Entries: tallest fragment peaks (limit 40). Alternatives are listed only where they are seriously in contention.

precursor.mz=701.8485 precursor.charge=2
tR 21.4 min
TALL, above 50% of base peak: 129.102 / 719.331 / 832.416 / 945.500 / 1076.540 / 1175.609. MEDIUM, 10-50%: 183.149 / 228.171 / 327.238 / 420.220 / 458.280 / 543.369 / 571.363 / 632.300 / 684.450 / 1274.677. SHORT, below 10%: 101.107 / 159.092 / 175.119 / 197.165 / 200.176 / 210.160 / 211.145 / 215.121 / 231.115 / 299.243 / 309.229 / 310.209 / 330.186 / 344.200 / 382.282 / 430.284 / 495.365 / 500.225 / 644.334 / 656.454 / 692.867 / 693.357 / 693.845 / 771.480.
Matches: {"DIWYHDERIR": 0.60}
Precursor neutral mass: 1401.682 Da
Annotated peaks: 644.334 y9++ | 175.119 y1 | 159.092 imm W
Likely interfering peptide: KVVMIISPDSTGR [z=2] - 228.171 b2 | 327.238 b3 | 420.220 y4 | 458.280 b4 | 571.363 b5 | 632.300 y6 | 684.450 b6 | 719.331 y7 | 771.480 b7 | 832.416 y8 | 945.500 y9 | 1076.540 y10 | 1175.609 y11 | 1274.677 y12

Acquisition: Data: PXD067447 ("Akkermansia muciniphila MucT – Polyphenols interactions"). Source organism: Akkermansia muciniphila ATCC BAA-835. Experimental condition: strain: MucT (ATCC BAA-835); material: cells; medium: basal medium; treatment: vehicle control; time: 12 h. Digestion of the proteins employed trypsin. Instrument used: Orbitrap Exploris 480. Fragmentation used: HCD.